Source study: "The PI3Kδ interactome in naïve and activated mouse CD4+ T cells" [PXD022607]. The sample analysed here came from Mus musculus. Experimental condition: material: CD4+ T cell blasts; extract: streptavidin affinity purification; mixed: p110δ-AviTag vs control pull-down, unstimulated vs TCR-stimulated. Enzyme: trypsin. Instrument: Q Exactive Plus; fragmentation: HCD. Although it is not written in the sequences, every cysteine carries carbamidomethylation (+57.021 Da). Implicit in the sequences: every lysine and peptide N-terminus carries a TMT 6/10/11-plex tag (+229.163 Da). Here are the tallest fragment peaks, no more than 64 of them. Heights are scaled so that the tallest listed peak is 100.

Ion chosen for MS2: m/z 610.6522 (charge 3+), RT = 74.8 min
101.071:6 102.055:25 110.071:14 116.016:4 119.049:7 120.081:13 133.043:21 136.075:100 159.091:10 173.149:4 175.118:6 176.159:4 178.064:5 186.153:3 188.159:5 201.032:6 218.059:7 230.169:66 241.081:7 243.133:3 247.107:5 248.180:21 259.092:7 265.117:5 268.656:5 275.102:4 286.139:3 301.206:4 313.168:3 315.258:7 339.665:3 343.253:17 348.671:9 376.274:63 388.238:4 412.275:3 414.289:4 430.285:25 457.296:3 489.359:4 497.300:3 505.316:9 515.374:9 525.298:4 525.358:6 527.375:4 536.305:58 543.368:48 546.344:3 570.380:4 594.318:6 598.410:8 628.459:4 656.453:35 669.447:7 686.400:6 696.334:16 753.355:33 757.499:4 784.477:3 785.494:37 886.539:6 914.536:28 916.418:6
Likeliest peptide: LSLLEEYGCCK 99%
PTMs: only the fixed ones | Elemental formula: C74[13C]8H134N16[15N]2O24S2 | Calculated mass: 1828.9469 Da | Precursor error: -6.6 ppm | Share of listed intensity explained: 76% | Taxon: Mus musculus | Observed mass: 1828.935 Da
Fragment assignments:
376.27 → y1
536.31 → y2
268.66 → y2^2
696.33 → y3
348.67 → y3^2
753.36 → y4
916.42 → y5
343.25 → b1
430.29 → b2
543.37 → b3
656.45 → b4
785.49 → b5
914.54 → b6
412.28 → b2-H2O
525.36 → b3-H2O
315.26 → a1
515.37 → a3
628.46 → a4
757.50 → a5
886.54 → a6
218.06 → internal-GC
241.08 → internal-EE-H2O
243.13 → internal-LE
259.09 → internal-EE
102.06 → imm E
133.04 → imm C(cam)
136.08 → imm Y
230.17 → intact tag